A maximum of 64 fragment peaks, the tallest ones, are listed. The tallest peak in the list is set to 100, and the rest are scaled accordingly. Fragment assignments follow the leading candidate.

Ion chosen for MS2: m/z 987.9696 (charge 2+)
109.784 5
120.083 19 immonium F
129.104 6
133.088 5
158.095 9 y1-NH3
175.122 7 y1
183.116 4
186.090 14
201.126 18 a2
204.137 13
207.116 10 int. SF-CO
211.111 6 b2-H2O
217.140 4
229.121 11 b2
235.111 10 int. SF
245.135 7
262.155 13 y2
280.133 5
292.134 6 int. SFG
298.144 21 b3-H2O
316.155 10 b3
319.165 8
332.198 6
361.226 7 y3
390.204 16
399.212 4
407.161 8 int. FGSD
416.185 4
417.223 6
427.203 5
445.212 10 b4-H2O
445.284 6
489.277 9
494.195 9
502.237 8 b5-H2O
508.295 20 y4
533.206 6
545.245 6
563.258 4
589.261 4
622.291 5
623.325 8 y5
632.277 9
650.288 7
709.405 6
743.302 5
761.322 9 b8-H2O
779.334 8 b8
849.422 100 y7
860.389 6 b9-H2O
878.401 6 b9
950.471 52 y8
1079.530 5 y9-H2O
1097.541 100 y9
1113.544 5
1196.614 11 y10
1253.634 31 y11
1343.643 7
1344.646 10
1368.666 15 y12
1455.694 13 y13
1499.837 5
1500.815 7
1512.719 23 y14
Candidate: EVSFGSDGVFTPEDFVSR - confident
Elemental formula: C88H127N21O31 | Calculated monoisotopic mass: 1973.9007 Da | Error: +12.1 ppm | Cleavages seen: 15 of 17 | Residues whose order the peaks leave open: E1-V2, P12-E13

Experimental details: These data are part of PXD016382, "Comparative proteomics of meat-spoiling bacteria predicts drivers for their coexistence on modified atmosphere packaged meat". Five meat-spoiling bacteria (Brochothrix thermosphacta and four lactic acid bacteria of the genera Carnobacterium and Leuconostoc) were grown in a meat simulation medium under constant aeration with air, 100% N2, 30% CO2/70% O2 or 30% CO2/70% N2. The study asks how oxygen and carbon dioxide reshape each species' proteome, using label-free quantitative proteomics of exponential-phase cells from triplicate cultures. Recorded for this sample: material: bacterial cells; medium: meat simulation medium; time: exponential growth phase. Proteolysis was carried out with trypsin. MS/MS on Q Exactive HF-X, fragmentation by HCD.